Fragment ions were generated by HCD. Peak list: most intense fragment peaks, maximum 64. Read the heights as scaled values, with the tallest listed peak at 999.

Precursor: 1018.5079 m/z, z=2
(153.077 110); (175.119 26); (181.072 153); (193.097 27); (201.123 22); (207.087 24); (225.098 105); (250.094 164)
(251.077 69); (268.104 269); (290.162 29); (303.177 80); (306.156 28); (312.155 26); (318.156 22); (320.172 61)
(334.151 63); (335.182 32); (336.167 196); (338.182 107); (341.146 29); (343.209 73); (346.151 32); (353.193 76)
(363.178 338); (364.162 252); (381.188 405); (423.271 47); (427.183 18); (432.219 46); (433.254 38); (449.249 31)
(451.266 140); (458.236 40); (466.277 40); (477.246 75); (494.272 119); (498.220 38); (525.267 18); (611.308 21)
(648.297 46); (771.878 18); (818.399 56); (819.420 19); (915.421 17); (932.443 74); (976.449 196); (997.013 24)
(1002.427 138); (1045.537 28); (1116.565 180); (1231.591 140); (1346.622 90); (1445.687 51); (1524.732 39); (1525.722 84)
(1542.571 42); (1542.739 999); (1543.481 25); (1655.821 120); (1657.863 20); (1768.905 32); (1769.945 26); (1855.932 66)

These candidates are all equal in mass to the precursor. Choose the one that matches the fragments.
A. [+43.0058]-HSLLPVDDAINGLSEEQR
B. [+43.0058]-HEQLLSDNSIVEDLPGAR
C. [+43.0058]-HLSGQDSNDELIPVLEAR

Result: A, [+43.0058]-HSLLPVDDAINGLSEEQR. A count of matched b and y ions gives 19 for A, 4 for B and 5 for C.

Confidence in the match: secure, 99%
Assignments:
175.119 → y_1 +R
303.177 → y_2 +Q
432.219 → y_3 +E
648.297 → y_5 +SE
818.399 → y_7 +GL
932.443 → y_8 +N
1116.565 → y_10 +AI
1231.591 → y_11 +D
1346.622 → y_12 +D
1445.687 → y_13 +V
1542.739 → y_14 +P
771.878 → y_14^2+
1655.821 → y_15 +L
1768.905 → y_16 +L
1855.932 → y_17 +S
181.072 → b_1 +[+43.0058]-H
268.104 → b_2 +S
381.188 → b_3 +L
494.272 → b_4 +L
915.421 → y_8-NH3
1524.732 → y_14-H2O
1525.722 → y_14-NH3
250.094 → b_2-H2O
363.178 → b_3-H2O
153.077 → a_1
353.193 → a_3
466.277 → a_4
201.123 → int(SL)
312.155 → int(PVD)
427.183 → int(PVDD)
498.220 → int(PVDDA)